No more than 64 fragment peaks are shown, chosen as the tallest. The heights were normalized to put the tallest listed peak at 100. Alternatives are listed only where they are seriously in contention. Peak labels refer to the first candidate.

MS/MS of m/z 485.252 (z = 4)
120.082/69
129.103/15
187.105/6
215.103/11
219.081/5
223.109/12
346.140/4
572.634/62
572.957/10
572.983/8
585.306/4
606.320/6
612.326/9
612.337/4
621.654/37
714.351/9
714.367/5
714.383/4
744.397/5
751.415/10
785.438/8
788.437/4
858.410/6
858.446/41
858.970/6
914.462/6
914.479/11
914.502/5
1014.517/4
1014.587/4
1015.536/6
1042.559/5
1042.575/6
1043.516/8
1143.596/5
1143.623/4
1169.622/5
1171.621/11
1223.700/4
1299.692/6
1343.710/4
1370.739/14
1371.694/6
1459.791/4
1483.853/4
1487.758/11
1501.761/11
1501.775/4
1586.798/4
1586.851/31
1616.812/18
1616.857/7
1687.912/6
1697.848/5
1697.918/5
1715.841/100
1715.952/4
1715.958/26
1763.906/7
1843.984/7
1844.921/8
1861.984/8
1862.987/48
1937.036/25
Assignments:
223.109 y(2) +FG
215.103 b(2) +VD
346.140 b(3) +M
1586.851 b(13)
858.446 b(14)^2 +E
572.634 b(14)^3
1862.987 b(15) +F
621.654 b(15)^3
1697.848 b(14)-H2O
1844.921 b(15)-H2O
187.105 a(2)
120.082 F immonium
ID: VDMAKKETVWRLEEFG
Probability: 0.90
Chemical formula: C87H136N22O26S
Theoretical neutral mass: 1936.9717 Da
Intensity explained: 41%
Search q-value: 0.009
Protein match: HLA class II histocompatibility antigen, DR alpha chain (HLA-DRA, P01903)
Protein's organism: Homo sapiens
Observed mass: 1936.979 Da
Stretches of unproven order: V1-D2, A4-E13

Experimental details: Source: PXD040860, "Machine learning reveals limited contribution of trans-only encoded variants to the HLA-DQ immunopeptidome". The sample material stems from Homo sapiens. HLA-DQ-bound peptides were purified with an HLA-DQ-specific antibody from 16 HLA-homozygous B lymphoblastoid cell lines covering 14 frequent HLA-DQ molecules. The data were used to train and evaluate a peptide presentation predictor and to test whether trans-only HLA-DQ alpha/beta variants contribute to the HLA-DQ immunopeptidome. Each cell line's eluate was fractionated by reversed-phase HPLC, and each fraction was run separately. Recorded for this sample: run type: fraction series; strain: IHW09023; material: HLA-homozygous B lymphoblastoid cells; medium: RPMI with 15% fetal bovine serum and sodium pyruvate; extract: HLA-DQ-bound peptides (SPVL3 antibody affinity eluate); fraction: RP-HPLC fraction 22. The workflow contained no protease digestion step. Spectra from TripleTOF 5600.